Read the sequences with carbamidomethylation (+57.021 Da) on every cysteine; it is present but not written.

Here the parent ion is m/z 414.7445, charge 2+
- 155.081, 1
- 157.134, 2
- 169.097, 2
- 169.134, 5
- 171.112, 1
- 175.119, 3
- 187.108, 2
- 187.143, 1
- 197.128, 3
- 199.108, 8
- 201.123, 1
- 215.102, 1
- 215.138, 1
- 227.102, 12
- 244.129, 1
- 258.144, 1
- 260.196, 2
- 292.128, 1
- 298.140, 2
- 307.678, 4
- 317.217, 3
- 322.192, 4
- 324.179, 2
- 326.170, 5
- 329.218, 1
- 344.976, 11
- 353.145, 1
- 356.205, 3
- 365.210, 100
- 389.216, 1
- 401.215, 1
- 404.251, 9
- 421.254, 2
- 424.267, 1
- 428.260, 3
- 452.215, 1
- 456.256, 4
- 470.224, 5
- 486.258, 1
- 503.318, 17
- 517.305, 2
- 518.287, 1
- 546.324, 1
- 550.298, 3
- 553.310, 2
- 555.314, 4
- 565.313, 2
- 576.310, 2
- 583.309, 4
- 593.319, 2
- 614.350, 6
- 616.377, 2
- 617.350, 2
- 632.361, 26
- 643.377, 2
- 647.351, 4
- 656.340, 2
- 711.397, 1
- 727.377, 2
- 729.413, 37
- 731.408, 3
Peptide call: VPEVSGIK 99%
Modifications: none
Calculated monoisotopic mass: 827.4753 Da
Mass error: -1.0 ppm
Explained intensity: 75%
Backbone bonds with an ion: 6 of 7
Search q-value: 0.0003
Source protein: UPF0098 protein aq_1250 (aq_1250, O67293)
Residues: 95-102
Residues whose order the peaks leave open: I7-K8
Peak identities: 260.196 y2, 317.217 y3, 404.251 y4, 503.318 y5, 632.361 y6, 729.413 y7, 365.210 y7 2+, 197.128 b2, 326.170 b3, 614.350 y6-H2O, 307.678 y6-H2O 2+, 711.397 y7-H2O, 356.205 y7-H2O 2+, 169.134 a2, 169.097 int VS-H2O, 171.112 int GI, 187.108 int VS, 199.108 int PE-CO, 227.102 int PE, 244.129 int VSG, 258.144 int SGI, 470.224 int PEVSG, 583.309 int PEVSGI

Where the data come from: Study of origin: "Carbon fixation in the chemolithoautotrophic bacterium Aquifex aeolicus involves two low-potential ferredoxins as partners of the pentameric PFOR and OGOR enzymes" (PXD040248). Species sampled: Aquifex aeolicus. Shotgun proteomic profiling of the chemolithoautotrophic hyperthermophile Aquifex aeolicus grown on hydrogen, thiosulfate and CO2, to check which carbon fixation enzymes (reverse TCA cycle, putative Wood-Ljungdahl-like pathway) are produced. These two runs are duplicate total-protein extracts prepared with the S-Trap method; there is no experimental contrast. The protease here was trypsin. The instrument was Q Exactive, and the fragmentation method was HCD.